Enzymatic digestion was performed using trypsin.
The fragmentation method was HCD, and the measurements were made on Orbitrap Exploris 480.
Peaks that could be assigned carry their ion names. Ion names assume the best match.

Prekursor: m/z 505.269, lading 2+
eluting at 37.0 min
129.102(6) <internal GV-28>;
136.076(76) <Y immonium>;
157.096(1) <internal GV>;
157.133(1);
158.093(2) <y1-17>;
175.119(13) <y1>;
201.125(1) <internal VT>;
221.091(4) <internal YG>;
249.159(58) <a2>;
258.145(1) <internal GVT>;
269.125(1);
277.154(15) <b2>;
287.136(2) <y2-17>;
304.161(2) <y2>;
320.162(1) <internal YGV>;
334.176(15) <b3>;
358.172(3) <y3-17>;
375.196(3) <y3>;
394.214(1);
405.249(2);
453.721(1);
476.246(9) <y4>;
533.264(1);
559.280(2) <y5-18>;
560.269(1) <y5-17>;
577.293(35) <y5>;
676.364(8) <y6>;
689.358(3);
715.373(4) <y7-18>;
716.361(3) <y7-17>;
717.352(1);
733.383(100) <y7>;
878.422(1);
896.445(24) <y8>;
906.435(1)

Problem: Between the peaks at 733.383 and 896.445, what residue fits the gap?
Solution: The residue mass of tyrosine (Y) is 163.063, which matches the gap of 163.062.

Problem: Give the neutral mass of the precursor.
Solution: First m/z − 1.00728, then × 2: 1008.523 Da.

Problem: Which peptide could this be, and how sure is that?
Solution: LYGVTTAER (99%)

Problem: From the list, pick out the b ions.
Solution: b2 and b3.

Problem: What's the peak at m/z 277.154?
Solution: m/z 277.154 is assigned as b2, that is, the first 2 residues (LY), charge 1+.

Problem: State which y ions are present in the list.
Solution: y1, y2, y3, y4, y5, y6, y7 and y8.

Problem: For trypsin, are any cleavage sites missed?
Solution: No.